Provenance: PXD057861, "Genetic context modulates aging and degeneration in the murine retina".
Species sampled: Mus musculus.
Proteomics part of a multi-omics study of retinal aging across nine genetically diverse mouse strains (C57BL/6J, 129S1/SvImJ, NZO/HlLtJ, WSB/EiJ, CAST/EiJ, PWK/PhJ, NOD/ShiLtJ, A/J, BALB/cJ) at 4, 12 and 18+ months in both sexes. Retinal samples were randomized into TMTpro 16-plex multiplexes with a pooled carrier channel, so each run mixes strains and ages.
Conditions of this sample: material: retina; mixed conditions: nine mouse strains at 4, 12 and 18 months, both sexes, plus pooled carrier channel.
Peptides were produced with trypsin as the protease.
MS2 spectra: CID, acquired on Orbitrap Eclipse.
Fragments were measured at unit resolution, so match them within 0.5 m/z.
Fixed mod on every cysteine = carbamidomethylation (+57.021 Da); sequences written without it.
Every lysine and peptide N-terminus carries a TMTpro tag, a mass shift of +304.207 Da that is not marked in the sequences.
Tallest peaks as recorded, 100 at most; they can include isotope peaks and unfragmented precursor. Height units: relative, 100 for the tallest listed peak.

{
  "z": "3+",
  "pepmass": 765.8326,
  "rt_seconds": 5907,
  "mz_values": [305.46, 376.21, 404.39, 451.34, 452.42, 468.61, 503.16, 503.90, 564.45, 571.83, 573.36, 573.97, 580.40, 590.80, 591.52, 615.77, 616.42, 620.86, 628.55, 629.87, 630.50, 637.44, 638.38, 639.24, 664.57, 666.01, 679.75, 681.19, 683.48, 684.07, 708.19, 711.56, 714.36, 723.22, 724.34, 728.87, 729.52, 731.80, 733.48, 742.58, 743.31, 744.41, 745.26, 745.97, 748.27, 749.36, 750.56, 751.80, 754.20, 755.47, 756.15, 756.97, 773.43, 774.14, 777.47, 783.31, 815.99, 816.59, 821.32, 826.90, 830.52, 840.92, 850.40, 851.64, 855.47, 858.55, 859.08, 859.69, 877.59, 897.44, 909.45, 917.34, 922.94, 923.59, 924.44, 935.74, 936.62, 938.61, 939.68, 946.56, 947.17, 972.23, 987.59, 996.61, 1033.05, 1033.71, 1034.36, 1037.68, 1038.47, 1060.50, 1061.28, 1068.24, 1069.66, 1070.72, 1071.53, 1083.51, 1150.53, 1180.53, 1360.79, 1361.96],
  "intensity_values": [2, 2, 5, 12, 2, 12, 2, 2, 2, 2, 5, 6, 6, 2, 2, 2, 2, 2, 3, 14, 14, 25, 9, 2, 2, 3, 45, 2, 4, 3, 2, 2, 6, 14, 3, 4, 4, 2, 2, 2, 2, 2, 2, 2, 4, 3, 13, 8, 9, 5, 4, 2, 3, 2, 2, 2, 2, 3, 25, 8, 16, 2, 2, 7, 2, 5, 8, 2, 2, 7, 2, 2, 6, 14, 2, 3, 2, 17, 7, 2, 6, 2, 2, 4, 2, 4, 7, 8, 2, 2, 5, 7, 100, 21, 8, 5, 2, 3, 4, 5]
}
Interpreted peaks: b1+ at 404.39; y1+ at 451.34; y1+ 13C at 452.42; b3++ at 468.61; y2+ at 580.40; b6++ at 629.87; y3+ at 637.44; y3+ 13C at 638.38; b7++ at 679.75; b8++ at 723.22; y4+ at 750.56; b10-H2O++ at 821.32; b10++ at 830.52; y5+ at 851.64; b3+ at 935.74; b3+ 13C at 936.62; y6+ at 938.61; y6+ 13C at 939.68; y7+ at 1037.68; y10+ at 1360.79
Suggested sequence: VVKPLLVSTLGEK
Confidence: 0.99
Alternatives: -
Chemical formula: C88[13C]21H190N18[15N]6O27
Theoretical neutral mass: 2294.4759 Da
Share of listed intensity explained: 38%
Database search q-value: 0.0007
Source protein: Methyl-CpG-binding protein 2 (Mecp2, Q9Z2D6)
Species: Mus musculus
Observed mass: 2294.476 Da
Cleavage: one end was not made by the enzyme